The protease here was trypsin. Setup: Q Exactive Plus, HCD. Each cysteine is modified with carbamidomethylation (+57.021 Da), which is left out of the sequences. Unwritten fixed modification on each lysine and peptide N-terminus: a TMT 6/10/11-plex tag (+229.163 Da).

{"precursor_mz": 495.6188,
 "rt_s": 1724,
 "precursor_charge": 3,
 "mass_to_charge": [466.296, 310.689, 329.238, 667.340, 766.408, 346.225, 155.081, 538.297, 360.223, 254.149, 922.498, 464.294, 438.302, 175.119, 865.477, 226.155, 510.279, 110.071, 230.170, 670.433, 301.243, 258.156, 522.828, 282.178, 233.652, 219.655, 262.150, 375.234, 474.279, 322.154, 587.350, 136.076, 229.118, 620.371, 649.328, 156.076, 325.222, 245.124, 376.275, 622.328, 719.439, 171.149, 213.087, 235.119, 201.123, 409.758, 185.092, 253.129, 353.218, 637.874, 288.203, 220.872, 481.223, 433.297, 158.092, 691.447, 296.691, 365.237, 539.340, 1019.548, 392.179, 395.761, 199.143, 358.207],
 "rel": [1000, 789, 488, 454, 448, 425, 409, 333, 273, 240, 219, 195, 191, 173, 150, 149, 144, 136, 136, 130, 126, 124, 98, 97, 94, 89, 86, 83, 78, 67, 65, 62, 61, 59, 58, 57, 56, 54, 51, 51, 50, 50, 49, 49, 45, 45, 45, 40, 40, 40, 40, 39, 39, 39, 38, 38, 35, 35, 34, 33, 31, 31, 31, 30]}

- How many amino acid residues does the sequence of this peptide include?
  Residues: 11.

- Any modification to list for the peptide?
  None to report.

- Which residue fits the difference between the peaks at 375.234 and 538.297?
  The peaks are 163.063 apart, matching tyrosine (Y) with residue mass 163.063.

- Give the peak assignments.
  175.119  y1 +R
262.150  y2 +S
375.234  y3 +L
538.297  y4 +Y
667.340  y5 +E
766.408  y6 +V
865.477  y7 +V
922.498  y8 +G
1019.548  y9 +P
510.279  y9++
329.238  b1 +V
466.296  b2 +H
233.652  b2++
282.178  b3++ +P
620.371  b4 +G
310.689  b4++
719.439  b5 +V
360.223  b5++
409.758  b6++ +V
474.279  b7++ +E
158.092  y1-NH3
245.124  y2-NH3
358.207  y3-NH3
649.328  y5-H2O
301.243  a1
438.302  a2
691.447  a5
155.081  internal PG
171.149  internal VV-CO
199.143  internal VV
201.123  internal LS
229.118  internal VE
235.119  internal HP
254.149  internal PGV
353.218  internal PGVV
392.179  internal VEY
110.071  imm. H
136.076  imm. Y
230.170  intact tag

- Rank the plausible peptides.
  VHPGVVEYLSR, probability 0.99

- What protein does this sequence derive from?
  Hydroxyacid dehydrogenase (E8L03_15975, A0ABX6NI82), residues 12 to 22; number of other genes with the same peptide: 1.

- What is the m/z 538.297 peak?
  m/z 538.297: y4, the last 4 residues (YLSR), charge 1+.